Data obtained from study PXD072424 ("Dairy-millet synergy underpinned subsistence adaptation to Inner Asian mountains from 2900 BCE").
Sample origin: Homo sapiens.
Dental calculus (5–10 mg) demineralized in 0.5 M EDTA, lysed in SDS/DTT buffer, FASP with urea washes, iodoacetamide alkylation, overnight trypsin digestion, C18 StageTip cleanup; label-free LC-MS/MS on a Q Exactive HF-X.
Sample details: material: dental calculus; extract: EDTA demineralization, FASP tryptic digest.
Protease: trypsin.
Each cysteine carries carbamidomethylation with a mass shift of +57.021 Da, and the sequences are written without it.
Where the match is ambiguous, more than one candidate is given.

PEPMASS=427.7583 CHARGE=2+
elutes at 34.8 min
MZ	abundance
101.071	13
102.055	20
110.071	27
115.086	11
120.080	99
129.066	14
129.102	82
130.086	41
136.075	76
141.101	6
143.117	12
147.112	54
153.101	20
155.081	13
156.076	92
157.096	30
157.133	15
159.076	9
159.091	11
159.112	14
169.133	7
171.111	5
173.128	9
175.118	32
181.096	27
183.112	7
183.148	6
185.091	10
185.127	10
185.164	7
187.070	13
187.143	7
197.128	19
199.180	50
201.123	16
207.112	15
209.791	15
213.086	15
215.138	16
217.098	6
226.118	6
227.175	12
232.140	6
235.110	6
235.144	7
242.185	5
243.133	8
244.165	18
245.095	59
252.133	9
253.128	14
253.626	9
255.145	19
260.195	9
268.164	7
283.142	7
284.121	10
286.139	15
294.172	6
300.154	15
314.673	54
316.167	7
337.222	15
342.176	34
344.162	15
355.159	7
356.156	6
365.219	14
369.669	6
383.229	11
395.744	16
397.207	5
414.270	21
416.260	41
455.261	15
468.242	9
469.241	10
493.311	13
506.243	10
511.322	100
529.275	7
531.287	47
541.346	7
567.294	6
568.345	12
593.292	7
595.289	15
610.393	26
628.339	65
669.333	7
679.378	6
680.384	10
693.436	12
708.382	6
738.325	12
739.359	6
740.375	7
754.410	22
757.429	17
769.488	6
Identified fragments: 175.118 (y1 +R); 232.140 (y2 +G); 416.260 (y4 +AI); 531.287 (y5 +N(deam)); 628.339 (y6 +P); 314.673 (y6(2+)); 227.175 (b2 +LL); 199.180 (a2)
Sequence: LLPN(deam)AIGR (85%); or LLPGAVER (15%)
The fragments do not clearly separate these candidates.
Modified residues: deamidation on N4
Formula: C38H67N11O11
Calculated mass: 853.5022 Da
Mass error: -0.1 ppm
Matched intensity: 16%
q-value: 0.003
Protein: Sclerostin (SOST, Q9BQB4)
Residues: 114-121
Organism: Homo sapiens
Order not fixed by the main ion series: A5-I6